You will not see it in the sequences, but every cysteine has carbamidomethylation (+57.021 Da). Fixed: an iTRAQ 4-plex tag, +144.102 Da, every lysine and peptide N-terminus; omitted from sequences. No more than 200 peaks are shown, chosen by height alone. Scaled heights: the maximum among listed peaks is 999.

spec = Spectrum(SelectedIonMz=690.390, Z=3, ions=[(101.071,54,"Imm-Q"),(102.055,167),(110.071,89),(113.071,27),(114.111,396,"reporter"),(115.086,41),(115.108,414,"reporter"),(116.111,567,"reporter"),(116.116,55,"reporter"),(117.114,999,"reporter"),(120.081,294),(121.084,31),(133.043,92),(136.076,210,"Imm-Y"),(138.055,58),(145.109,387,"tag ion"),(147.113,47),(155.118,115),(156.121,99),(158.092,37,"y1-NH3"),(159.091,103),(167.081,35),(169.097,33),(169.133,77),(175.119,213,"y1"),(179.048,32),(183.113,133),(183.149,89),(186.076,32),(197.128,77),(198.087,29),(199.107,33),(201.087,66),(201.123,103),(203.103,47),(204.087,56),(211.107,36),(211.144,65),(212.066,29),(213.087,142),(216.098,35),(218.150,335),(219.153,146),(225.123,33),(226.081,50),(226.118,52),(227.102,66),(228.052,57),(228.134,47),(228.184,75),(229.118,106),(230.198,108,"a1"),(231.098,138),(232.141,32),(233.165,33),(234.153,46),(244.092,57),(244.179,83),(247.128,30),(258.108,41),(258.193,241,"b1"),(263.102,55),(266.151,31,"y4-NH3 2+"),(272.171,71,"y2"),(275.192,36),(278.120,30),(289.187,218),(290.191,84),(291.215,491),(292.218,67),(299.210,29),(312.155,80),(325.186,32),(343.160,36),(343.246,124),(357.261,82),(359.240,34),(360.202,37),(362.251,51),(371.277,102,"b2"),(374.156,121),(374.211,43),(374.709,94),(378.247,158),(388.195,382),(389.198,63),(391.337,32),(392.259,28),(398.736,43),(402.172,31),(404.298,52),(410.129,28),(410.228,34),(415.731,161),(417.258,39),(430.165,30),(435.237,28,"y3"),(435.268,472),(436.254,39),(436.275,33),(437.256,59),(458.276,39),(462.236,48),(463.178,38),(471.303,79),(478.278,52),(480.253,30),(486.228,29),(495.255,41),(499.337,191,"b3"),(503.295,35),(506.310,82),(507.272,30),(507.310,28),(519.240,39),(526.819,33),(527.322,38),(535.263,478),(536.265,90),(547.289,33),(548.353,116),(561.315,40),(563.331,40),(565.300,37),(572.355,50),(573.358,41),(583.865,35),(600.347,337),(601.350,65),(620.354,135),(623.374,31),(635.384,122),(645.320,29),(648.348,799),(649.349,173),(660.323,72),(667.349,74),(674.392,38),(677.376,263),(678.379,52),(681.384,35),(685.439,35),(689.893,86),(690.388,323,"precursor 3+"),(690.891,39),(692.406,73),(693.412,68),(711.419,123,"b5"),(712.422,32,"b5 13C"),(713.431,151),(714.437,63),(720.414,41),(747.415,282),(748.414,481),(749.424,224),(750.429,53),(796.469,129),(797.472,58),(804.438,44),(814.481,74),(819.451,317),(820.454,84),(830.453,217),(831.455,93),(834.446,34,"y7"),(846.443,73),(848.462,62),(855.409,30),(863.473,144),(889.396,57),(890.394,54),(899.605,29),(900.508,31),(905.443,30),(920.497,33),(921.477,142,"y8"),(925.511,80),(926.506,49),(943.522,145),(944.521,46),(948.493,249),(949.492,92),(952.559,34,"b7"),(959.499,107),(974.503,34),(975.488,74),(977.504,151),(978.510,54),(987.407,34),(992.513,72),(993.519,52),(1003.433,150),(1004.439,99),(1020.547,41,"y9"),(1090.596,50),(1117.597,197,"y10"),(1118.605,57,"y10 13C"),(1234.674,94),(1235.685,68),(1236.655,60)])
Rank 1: LLQPDLQPVSASQLYPR (0.90)
Elemental formula: C91[13C]3H153N24[15N]O27; Explained intensity: 24%; Cleavages seen: 11 of 16; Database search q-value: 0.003; Protein match: Dynactin subunit 4 (Dctn4, Q8CBY8); Position in protein: 256-272

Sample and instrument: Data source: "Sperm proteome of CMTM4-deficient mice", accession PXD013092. Source organism: Mus musculus. Recorded for this sample: material: sperm; itraq mix: Cmtm4 knockout and wild type. Enzymatic digestion was performed using trypsin. The mass spectrometer was Q Exactive.